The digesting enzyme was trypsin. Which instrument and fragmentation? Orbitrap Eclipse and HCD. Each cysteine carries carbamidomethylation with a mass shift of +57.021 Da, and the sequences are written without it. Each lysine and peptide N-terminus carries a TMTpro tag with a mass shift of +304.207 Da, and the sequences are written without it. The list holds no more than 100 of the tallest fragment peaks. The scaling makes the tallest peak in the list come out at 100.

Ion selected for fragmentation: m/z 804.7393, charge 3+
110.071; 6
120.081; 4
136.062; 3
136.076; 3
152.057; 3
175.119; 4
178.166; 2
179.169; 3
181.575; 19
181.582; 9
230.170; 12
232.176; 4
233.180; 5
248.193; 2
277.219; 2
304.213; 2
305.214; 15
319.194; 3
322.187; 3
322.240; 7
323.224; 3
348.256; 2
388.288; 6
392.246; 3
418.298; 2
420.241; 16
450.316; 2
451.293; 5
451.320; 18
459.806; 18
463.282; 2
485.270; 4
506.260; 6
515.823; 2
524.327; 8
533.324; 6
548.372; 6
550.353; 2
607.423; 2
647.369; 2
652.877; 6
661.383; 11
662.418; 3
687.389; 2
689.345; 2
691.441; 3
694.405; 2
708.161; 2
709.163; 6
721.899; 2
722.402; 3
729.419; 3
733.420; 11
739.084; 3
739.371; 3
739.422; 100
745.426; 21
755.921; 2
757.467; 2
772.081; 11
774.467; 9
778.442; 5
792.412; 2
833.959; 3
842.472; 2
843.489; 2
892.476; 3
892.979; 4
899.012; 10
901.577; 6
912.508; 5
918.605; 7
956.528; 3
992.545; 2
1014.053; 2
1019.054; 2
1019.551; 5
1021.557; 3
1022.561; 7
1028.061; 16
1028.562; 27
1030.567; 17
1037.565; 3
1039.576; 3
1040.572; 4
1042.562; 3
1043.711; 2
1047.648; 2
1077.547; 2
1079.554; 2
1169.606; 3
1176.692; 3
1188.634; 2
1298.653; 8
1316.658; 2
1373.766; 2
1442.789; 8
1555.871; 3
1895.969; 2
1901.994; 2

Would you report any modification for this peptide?
The answer is yes: phosphorylation on S5 and phosphorylation on S6.

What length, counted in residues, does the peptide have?
15 amino acid residues.

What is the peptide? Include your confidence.
#1 DLQLS(ph)S(ph)GAEEPITRK, 0.99

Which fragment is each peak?
- y1, 451.320
- y2, 607.423
- y2++, 304.213
- y5, 918.605
- y5++, 459.806
- y6, 1047.648
- y6++, 524.327
- y7, 1176.692
- y9++, 652.877
- b1, 420.241
- b2, 533.324
- b3, 661.383
- b4, 774.467
- y3-NH3, 691.441
- y5-NH3, 901.577
- y5-NH3++, 451.293
- y10-H3PO4, 1373.766
- y10-H3PO4++, 687.389
- b5-H3PO4, 843.489
- a1, 392.246
- p-H3PO4+++, 772.081
- tag ion, 305.214

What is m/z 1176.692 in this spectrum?
The peak at m/z 1176.692 is y7: the last 7 residues (EEPITRK), charge 1+.

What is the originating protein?
Paired immunoglobulin-like receptor B (Pirb, P97484), residues 680 to 694; it is shared, with other genes numbering 1.

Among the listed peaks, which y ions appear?
y1, y2, y5, y6, y7 and y9.

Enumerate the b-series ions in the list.
b1, b2, b3 and b4.